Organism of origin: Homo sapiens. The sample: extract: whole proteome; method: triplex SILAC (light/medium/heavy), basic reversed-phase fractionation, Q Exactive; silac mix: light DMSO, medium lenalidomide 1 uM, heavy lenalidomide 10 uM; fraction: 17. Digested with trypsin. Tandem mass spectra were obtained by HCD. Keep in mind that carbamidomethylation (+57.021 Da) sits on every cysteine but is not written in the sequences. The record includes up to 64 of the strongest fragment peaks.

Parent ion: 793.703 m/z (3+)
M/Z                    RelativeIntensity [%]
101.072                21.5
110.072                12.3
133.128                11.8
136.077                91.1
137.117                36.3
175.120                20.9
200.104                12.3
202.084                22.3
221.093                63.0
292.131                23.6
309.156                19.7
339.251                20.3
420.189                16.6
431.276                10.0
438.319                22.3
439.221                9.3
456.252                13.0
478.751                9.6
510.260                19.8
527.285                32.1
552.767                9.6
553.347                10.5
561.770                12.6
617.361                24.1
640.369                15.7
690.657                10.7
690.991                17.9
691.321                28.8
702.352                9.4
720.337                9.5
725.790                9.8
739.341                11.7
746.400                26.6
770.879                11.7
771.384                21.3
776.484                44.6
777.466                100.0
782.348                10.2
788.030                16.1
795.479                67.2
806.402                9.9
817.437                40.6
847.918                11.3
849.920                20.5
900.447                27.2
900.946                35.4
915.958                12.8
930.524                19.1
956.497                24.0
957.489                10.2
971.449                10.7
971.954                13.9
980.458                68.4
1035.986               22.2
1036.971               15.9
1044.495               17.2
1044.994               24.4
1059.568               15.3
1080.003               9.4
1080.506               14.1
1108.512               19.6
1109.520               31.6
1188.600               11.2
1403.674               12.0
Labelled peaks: 175.12 y1 +R | 431.28 y3 +QK | 617.36 y4 +W | 746.40 y5 +E | 817.44 y6 +A | 930.52 y7 +L | 1059.57 y8 +E | 1188.60 y9 +E | 1403.67 y11 +SQ | 702.35 y11^2 | 770.88 y12^2 +H | 806.40 y13^2 +A | 849.92 y14^2 +S | 900.45 y15^2 +T | 980.46 y16^2 +C | 1044.50 y17^2 +Q | 1080.00 y18^2 +A | 720.34 y18^3 | 1108.51 y19^2 +G | 221.09 b2 +YG | 292.13 b3 +A | 420.19 b4 +Q | 971.45 y16-H2O^2 | 971.95 y16-NH3^2 | 1035.99 y17-NH3^2 | 788.03 p-NH3^3 | 200.10 int AQ | 101.07 imm Q | 110.07 imm H | 136.08 imm Y | 771.38 y12^2 M+1 | 900.95 y15^2 M+1 | 1044.99 y17^2 M+1 | 1080.51 y18^2 M+1
Sequence: YGAQCTSAHSQEELAEWQKR [99%]
Cleavages seen: 17 of 19 | From protein: Probable helicase with zinc finger domain (HELZ, P42694) | Measured neutral mass: 2378.087 Da | Order taken from the database: S10-Q11, Q18-K19